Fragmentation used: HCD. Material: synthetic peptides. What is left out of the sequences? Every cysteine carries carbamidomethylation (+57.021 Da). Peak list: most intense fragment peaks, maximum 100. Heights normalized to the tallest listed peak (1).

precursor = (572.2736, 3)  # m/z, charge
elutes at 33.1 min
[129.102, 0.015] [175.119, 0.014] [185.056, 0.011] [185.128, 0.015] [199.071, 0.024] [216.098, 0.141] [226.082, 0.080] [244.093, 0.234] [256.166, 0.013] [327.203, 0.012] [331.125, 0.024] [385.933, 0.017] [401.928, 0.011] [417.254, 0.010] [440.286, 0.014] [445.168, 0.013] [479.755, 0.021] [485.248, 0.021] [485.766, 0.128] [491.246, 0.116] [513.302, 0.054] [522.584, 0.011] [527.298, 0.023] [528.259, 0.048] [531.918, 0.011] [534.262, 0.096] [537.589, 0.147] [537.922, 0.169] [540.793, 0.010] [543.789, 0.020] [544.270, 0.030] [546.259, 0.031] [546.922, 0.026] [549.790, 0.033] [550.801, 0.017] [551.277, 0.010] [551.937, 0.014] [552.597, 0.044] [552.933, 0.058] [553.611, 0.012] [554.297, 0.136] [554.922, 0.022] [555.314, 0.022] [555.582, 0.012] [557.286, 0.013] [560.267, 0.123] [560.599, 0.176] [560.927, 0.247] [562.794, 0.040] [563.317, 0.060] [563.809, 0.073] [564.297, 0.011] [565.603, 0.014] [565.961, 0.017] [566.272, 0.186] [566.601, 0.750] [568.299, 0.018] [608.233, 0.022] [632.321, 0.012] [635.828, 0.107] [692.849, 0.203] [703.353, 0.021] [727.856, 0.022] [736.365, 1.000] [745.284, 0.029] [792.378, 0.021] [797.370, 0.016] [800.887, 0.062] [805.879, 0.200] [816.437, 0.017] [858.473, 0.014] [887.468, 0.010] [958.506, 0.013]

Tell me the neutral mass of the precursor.
By the relation M = (m/z − 1.00728) × 3, M is 1713.799 Da.

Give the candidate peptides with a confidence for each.
NESNYHPFFFRTR
Probability correct: 99%

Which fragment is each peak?
175.119	y1
216.098	a2
226.082	b2-H2O
244.093	b2
331.125	b3
445.168	b4
485.766	y7²⁺
491.246	y11³⁺
534.262	y12³⁺
554.297	y8²⁺
566.272	parent-H2O³⁺
566.601	parent-NH3³⁺
608.233	b5
635.828	y9²⁺
692.849	y10²⁺
727.856	y11-NH3²⁺
736.365	y11²⁺
745.284	b6
792.378	y12-NH3²⁺
800.887	y12²⁺